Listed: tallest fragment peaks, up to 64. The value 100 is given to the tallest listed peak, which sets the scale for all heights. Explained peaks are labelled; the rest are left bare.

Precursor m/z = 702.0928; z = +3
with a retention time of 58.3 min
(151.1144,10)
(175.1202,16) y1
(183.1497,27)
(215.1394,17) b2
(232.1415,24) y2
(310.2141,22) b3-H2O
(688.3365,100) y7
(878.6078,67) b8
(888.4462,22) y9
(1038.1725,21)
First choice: ITIKPVLLPIQTVGVQGDGR 90%
Modifications: none
Elemental formula: C95H166N26O27
Precursor mass error: +7.1 ppm
Bonds covered: 6 of 19
From protein: GMP synthase [glutamine-hydrolyzing] (guaA, P32073)
Position in protein: 522-541
Protein's organism: Dictyostelium discoideum
Precursor neutral mass: 2103.257 Da

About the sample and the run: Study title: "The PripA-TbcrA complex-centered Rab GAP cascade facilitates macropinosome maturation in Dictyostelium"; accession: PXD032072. Sample: Dictyostelium discoideum. Proteins were digested with trypsin. Acquisition details: instrument Q Exactive, fragmentation HCD.